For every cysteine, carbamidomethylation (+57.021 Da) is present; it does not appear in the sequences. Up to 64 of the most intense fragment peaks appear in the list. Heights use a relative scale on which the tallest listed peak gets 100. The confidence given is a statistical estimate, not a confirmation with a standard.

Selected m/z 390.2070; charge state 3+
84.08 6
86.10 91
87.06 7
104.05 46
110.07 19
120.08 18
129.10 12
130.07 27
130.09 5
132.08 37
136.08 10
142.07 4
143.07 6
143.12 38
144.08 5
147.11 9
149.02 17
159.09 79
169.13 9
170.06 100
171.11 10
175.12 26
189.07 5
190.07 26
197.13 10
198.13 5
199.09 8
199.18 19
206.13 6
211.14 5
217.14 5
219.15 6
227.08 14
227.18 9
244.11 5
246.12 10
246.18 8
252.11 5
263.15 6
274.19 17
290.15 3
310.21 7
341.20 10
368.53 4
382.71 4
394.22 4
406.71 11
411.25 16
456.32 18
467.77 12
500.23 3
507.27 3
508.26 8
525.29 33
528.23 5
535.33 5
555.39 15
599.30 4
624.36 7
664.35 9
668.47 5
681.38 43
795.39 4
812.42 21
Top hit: WGLMGVNHVR - secure
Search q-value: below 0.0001 | Observed mass: 1167.599 Da
Assigned peaks: y1 175.12; y2 274.19; y3 411.25; y3++ 206.13; y4 525.29; y4++ 263.15; y5 624.36; y6 681.38; y6++ 341.20; y7 812.42; y7++ 406.71; b2 244.11; y3-NH3 394.22; y4-NH3 508.26; y6-NH3 664.35; y7-NH3 795.39; int(GL-CO) 143.12; int(GL) 171.11; int(MG) 189.07; int(NH) 252.11; L/I immonium 86.10; N immonium 87.06; M immonium 104.05; H immonium 110.07; W immonium 159.09

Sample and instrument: Protein digestion was performed with trypsin. MS/MS fragmentation: HCD.